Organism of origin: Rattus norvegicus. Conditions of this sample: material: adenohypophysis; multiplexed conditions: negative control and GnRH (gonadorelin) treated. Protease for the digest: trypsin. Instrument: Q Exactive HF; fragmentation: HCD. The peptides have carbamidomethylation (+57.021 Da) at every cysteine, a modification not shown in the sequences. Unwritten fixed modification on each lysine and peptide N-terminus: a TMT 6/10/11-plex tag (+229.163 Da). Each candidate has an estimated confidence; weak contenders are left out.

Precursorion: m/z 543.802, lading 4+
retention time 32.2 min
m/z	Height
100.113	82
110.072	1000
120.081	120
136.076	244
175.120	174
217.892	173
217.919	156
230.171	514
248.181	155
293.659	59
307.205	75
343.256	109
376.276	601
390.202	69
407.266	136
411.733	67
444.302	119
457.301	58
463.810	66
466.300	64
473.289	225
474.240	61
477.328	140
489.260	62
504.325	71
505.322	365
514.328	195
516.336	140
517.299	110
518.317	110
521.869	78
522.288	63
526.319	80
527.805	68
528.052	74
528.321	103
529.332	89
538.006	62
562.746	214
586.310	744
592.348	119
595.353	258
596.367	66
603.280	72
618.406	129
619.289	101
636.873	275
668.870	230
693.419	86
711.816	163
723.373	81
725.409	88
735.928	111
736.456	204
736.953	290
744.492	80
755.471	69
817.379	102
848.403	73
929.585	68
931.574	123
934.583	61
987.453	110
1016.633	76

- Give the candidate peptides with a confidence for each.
  #1 KFETAPGM[Oxidation]IHPGAWR [99%]

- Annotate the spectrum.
  175.120: y1
489.260: y4
586.310: y5
293.659: y5(2+)
723.373: y6
518.317: b5(2+)
595.353: b7(2+)
668.870: b8(2+)
725.409: b9(2+)
527.805: p-CH4SO(4+)
110.072: immonium H
120.081: immonium F
230.171: cleaved tag
528.052: p-CH4SO(4+) 13C

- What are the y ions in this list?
  y1, y4, y5 and y6.

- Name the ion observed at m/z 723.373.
  m/z 723.373 is assigned as y6, that is, the last 6 residues (HPGAWR), charge 1+.

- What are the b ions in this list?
  b5, b7, b8 and b9.

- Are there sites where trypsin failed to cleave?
  Uncut after K1; total 1.